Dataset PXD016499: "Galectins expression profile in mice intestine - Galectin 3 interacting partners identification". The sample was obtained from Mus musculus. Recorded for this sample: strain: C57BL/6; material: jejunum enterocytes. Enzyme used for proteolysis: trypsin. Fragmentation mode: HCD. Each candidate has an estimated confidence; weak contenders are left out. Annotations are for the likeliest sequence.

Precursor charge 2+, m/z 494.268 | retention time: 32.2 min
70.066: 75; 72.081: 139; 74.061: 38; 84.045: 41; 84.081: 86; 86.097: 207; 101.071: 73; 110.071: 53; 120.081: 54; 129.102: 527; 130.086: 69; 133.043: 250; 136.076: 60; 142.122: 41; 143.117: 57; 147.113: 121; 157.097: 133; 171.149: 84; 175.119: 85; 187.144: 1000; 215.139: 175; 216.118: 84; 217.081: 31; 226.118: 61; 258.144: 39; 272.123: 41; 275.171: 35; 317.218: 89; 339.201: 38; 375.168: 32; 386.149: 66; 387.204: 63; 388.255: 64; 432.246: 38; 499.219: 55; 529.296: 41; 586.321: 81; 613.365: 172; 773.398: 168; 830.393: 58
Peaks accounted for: 70.066: imm P | 74.061: a1 | 84.045: imm Q-NH3 | 84.081: imm K-NH3 | 86.097: imm L/I | 101.071: imm Q | 129.102: y1-H2O | 130.086: y1-NH3 | 133.043: imm C(cam) | 147.113: y1 | 187.144: a2 | 215.139: b2 | 226.118: internal PQ | 258.144: y2-NH3 | 275.171: y2 | 339.201: internal PQL | 375.168: b3 | 386.149: internal C(+57.02)PQ | 387.204: y6++ | 388.255: y3 | 613.365: y5 | 773.398: y6
Rank 1: TIC(+57.02)PQLQK
Reliability: very strong
Competing matches: none found
Modified residues: carbamidomethylation on C3
Chemical formula: C42H74N12O13S
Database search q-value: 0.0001
From protein: D-glutamate cyclase, mitochondrial (Dglucy, Q8BH86)
Position in protein: 84-91
Organism: Mus musculus
Measured neutral mass: 986.521 Da